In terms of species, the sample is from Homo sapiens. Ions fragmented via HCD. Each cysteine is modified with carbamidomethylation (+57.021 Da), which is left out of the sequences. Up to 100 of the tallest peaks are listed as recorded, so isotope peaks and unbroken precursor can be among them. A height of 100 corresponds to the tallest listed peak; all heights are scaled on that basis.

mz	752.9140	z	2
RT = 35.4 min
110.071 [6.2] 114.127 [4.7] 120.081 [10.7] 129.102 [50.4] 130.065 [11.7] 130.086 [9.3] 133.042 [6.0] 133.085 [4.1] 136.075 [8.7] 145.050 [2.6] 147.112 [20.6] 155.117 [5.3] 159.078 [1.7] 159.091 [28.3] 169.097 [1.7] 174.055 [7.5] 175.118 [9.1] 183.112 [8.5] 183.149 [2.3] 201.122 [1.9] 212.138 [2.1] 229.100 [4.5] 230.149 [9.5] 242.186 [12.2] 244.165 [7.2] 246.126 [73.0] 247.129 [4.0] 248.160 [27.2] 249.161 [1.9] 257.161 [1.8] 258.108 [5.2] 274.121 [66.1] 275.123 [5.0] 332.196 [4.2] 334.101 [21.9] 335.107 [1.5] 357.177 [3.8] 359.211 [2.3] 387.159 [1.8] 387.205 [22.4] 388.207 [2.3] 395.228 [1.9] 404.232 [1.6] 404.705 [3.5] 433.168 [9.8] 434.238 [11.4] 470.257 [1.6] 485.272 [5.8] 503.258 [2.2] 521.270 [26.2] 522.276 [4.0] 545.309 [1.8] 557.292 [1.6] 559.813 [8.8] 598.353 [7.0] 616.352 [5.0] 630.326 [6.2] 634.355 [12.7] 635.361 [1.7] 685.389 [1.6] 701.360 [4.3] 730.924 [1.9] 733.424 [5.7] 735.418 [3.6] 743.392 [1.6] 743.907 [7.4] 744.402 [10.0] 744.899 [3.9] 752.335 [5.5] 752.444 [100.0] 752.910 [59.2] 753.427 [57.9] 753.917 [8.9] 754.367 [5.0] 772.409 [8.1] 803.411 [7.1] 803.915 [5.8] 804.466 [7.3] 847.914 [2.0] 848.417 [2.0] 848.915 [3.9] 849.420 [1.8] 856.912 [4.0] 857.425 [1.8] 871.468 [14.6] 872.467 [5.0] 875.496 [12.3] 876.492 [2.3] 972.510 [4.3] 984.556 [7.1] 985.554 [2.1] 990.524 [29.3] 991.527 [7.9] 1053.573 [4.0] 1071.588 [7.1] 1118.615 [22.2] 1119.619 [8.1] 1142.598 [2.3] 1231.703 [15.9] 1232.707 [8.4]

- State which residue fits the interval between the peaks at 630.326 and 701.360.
  The separation is 71.034, consistent with alanine (A) at residue mass 71.037.

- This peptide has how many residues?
  It has 13 residues.

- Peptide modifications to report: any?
  No modification to report.

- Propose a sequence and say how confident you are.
  CLLKDAAVISWTK (high)

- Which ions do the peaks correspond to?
  y(1) at 147.112, y(2) at 248.160, y(3) at 434.238, y(4) at 521.270, y(5) at 634.355, y(6) at 733.424, y(7) at 804.466, y(8) at 875.496, y(9) at 990.524, y(10) at 1118.615, y(10)++ at 559.813, y(11) at 1231.703, y(11)++ at 616.352, b(2) at 274.121, b(3) at 387.205, b(5) at 630.326, b(6) at 701.360, b(8) at 871.468, b(9) at 984.556, b(10) at 1071.588, y(1)-H2O at 129.102, y(1)-NH3 at 130.086, y(2)-H2O at 230.149, y(4)-H2O at 503.258, y(9)-H2O at 972.510, b(10)-H2O at 1053.573, a(1) at 133.042, a(2) at 246.126, a(3) at 359.211, parent-H2O++ at 743.907, parent-NH3++ at 744.402, parent++ at 752.910, IS-H2O internal at 183.112, IS internal at 201.122, LK internal at 242.186, DAA internal at 258.108, DAAV internal at 357.177, imm W at 159.091, a(2) 13C at 247.129, y(2) 13C at 249.161, b(2) 13C at 275.123, b(3) 13C at 388.207, y(4) 13C at 522.276, y(5) 13C at 635.361, parent-NH3++ 13C at 744.899, b(8) 13C at 872.467, y(8) 13C at 876.492, b(9) 13C at 985.554, y(9) 13C at 991.527, y(10) 13C at 1119.619, y(11) 13C at 1232.707

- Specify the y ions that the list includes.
  y1, y2, y3, y4, y5, y6, y7, y8, y9, y10 and y11.